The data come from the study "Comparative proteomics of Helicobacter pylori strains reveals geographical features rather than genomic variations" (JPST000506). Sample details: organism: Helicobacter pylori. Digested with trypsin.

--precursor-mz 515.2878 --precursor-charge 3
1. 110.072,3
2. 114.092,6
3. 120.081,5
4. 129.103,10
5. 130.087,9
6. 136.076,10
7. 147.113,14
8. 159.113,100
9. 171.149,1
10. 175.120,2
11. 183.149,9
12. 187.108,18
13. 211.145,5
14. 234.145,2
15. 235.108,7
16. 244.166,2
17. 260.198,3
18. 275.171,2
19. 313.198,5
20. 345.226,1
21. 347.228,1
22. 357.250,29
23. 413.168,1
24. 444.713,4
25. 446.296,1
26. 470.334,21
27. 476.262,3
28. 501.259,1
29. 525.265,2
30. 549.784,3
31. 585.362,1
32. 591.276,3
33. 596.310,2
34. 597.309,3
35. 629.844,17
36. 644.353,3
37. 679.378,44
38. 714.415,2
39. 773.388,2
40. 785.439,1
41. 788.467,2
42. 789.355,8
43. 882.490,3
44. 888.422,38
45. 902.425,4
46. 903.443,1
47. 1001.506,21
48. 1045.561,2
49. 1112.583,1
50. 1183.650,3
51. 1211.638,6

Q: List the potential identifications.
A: SVVGRYPAEDLPIK - 99%

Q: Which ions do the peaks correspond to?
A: 129.103 -> y1-H2O, 130.087 -> y1-NH3, 136.076 -> imm. Y, 147.113 -> y1, 159.113 -> a2, 183.149 -> internal LP-CO, 187.108 -> b2, 211.145 -> internal LP, 260.198 -> y2, 313.198 -> internal VGR, 357.250 -> y3, 413.168 -> internal PAED, 470.334 -> y4, 476.262 -> internal VGRY, 585.362 -> y5, 629.844 -> y11++, 644.353 -> b6-H2O, 679.378 -> y12++, 785.439 -> y7, 882.490 -> y8, 1045.561 -> y9, 1183.650 -> y10-H2O

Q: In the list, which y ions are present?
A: y1, y2, y3, y4, y5, y7, y8, y9, y11 and y12.

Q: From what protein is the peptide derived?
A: Membrane protein (AA977_01230, A0A1A9HD19, Helicobacter pylori), residues 183 to 196; number of other genes with the same peptide: 16.